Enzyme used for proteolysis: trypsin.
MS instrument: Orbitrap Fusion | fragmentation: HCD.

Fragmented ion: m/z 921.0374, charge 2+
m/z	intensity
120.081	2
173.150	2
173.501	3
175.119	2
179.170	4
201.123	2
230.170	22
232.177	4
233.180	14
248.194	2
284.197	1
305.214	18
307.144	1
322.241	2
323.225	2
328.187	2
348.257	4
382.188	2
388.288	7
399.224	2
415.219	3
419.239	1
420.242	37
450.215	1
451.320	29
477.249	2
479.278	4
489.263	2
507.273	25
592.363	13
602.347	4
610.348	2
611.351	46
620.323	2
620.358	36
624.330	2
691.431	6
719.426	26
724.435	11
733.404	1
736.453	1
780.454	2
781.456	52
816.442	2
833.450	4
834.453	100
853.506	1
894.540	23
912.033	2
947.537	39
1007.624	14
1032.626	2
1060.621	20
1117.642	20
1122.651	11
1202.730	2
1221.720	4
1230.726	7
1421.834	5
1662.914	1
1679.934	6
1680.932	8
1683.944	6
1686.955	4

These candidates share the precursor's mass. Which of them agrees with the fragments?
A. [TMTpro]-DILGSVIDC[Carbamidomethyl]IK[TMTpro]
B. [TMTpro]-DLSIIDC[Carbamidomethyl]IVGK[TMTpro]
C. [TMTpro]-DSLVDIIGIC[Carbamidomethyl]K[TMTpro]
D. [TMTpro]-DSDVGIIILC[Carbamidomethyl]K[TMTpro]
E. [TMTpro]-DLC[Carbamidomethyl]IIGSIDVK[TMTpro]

C ([TMTpro]-DSLVDIIGIC[Carbamidomethyl]K[TMTpro]). How many b and y ions match? 5 for A, 5 for B, 18 for C, 8 for D and 3 for E.

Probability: 0.99
Peak identities:
mz,ion
201.12,internal-SL
284.20,internal-IIG
305.21,intact tag
328.19,internal-LVD
399.22,internal-DIIG
415.22,internal-SLVD
420.24,b1
451.32,y1
479.28,a2
489.26,b2-H2O
507.27,b2
592.36,a3
602.35,b3-H2O
611.35,y2
620.36,b3
691.43,a4
719.43,b4
724.44,y3
781.46,y4
816.44,b5-H2O
834.45,b5
894.54,y5
912.03,prec-H2O^2+
947.54,b6
1007.62,y6
1032.63,a7
1060.62,b7
1117.64,b8
1122.65,y7
1202.73,a9
1221.72,y8
1230.73,b9
1421.83,y10